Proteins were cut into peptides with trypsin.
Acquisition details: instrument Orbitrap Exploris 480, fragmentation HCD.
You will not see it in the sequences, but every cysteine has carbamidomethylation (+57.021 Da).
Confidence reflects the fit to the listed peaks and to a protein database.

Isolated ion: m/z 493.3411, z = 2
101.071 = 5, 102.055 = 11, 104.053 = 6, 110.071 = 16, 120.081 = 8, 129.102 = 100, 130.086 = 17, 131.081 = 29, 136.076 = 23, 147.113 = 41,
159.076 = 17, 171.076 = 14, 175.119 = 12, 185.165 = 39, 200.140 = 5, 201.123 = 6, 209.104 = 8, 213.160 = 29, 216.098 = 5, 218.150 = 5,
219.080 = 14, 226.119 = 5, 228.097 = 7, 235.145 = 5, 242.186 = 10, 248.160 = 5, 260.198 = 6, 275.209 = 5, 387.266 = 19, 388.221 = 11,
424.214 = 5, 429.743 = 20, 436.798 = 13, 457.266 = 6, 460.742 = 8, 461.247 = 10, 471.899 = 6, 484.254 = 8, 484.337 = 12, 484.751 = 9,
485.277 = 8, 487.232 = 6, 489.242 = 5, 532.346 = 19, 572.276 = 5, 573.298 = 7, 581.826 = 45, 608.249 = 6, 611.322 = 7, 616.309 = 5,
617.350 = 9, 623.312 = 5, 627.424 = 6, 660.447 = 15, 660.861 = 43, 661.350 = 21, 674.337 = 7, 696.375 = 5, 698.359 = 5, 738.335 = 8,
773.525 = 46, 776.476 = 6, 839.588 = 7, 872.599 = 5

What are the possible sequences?
LVLKGVTKK
Estimated confidence: 0.99
Other candidates: none close

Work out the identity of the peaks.
129.102 y1-18; 773.525 y7; 147.113 y1; 185.165 a2; 213.160 b2; 387.266 y7^2+; 532.346 y5; 130.086 y1-17; 660.447 y6; 436.798 y8^2+; 484.337 p-18^2+; 872.599 y8; 275.209 y2

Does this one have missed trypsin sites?
The chain stayed uncut after K4 and K8, which makes 2.

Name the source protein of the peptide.
starch synthase (DWW10_22045, A0A412XU91, Bacteroides intestinalis), residues 193 to 201 (other genes whose proteins hold it: 5).

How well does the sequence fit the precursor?
The computed m/z is 493.3421; the error is therefore -1.9 ppm.

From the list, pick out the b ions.
b2.